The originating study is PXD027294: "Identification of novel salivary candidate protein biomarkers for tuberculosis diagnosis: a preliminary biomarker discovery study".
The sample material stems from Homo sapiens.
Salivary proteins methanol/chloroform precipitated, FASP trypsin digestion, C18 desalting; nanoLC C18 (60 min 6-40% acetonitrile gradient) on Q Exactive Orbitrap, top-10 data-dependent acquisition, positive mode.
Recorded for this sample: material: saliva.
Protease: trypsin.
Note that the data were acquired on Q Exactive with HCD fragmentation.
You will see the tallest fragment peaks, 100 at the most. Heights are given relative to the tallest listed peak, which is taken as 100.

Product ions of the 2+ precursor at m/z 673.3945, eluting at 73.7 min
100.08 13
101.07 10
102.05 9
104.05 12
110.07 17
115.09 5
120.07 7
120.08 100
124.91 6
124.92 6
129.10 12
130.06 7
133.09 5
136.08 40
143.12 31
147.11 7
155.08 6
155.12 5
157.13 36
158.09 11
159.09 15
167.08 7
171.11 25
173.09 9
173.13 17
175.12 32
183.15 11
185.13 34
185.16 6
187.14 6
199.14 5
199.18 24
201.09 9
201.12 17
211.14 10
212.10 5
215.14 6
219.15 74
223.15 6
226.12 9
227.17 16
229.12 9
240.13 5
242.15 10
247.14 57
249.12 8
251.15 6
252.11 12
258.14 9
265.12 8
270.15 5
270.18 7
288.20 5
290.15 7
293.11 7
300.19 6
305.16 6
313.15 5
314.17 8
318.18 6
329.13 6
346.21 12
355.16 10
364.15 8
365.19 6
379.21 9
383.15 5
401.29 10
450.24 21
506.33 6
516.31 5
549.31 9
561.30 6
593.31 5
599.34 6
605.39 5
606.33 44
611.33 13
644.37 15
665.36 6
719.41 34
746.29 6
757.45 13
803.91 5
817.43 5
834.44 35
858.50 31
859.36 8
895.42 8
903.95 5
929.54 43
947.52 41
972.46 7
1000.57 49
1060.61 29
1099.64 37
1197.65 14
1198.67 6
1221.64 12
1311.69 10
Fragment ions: y1 +R = 175.12, y2 +I = 288.20, y3 +I = 401.29, y4 +D = 516.31, y5 +Q = 644.37, y6 +L = 757.45, y7 +T = 858.50, y8 +A = 929.54, y9 +A = 1000.57, y10 +V = 1099.64, b2 +FV = 247.14, b3 +V = 346.21, y1-NH3 = 158.09, a2 = 219.15, internal-VAA = 242.15, internal-VVA = 270.18, Q immonium = 101.07, F immonium = 120.08
Candidate sequences:
  FVVAATLQDIIR - secure, 99%
Mods: none
Formula: C62H104N16O17
Monoisotopic mass: 1344.7765 Da
Error: -1.6 ppm
Explained intensity: 35%
Cleavages seen: 10 of 11
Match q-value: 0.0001
Specificity: one end was not made by the enzyme